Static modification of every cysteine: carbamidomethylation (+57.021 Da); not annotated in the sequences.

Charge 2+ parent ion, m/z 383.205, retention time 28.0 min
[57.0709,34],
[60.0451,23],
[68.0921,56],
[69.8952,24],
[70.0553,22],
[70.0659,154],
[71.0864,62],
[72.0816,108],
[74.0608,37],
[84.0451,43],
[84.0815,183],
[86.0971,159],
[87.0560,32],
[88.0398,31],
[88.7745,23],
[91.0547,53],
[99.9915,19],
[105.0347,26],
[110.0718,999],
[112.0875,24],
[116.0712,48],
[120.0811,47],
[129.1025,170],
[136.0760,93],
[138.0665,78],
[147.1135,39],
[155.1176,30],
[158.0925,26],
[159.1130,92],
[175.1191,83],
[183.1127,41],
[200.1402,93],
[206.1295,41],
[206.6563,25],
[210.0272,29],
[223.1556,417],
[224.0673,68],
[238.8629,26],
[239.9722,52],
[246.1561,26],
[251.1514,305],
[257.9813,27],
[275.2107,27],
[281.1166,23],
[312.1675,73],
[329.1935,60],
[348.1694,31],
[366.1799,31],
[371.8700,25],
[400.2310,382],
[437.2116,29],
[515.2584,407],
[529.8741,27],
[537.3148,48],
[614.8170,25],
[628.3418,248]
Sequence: HLDAPGR
Match confidence: 99%
Mods: none
Chemical formula: C32H52N12O10
Calculated mass: 764.3929 Da
Observed mass: 764.395 Da
Residues the ladder does not order: P5-G6
Fragment ions:
mz,ion
175.1191,y1
329.1935,y3
400.2310,y4
515.2584,y5
628.3418,y6
251.1514,b2
366.1799,b3
437.2116,b4
158.0925,y1-NH3
312.1675,y3-NH3
348.1694,b3-H2O
223.1556,a2
70.0659,imm. P
86.0971,imm. L/I
88.0398,imm. D
110.0718,imm. H
112.0875,imm. R-NH3

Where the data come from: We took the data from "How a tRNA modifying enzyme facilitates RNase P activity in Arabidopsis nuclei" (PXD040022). organism=Nicotiana benthamiana. Experimental condition: material: leaves; extract: immunoprecipitation. The peptides come from proteins digested with trypsin. MS instrument: Q Exactive.